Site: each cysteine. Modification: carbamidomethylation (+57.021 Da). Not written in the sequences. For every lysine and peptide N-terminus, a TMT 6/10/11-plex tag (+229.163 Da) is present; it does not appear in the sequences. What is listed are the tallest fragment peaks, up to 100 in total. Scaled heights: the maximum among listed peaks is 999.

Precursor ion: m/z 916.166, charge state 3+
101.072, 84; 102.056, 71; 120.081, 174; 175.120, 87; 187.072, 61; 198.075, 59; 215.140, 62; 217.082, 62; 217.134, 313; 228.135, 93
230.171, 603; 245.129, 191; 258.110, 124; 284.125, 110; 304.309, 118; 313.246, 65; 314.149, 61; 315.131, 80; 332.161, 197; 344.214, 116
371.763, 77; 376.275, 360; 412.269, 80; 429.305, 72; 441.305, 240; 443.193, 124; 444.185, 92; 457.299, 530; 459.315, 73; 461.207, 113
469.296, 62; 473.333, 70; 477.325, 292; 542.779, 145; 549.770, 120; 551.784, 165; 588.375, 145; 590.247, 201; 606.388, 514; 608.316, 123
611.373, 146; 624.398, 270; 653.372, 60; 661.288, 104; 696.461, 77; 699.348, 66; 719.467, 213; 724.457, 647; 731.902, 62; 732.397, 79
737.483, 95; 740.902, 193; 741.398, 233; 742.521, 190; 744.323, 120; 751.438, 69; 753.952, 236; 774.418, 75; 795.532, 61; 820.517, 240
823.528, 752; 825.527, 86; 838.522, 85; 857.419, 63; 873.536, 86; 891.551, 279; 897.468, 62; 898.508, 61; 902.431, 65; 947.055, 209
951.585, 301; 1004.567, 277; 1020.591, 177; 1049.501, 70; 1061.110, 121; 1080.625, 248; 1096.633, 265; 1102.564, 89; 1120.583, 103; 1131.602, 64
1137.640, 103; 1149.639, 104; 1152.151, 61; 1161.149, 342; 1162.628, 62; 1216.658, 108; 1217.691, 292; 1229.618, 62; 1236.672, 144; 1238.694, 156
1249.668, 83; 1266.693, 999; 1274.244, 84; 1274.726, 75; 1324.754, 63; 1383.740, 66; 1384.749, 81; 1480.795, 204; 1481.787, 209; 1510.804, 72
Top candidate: unidentified
Observed mass: 2745.476 Da

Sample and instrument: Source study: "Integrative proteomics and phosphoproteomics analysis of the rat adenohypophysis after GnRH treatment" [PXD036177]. Organism: Rattus norvegicus. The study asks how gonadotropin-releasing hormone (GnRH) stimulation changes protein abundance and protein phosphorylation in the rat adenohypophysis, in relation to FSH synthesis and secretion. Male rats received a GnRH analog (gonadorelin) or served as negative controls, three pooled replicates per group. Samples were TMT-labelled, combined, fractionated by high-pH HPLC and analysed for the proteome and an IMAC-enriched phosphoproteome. The sample: material: adenohypophysis; multiplexed conditions: negative control and GnRH (gonadorelin) treated. Digest: trypsin. Mass spectrometer: Q Exactive HF. Fragmentation method: HCD.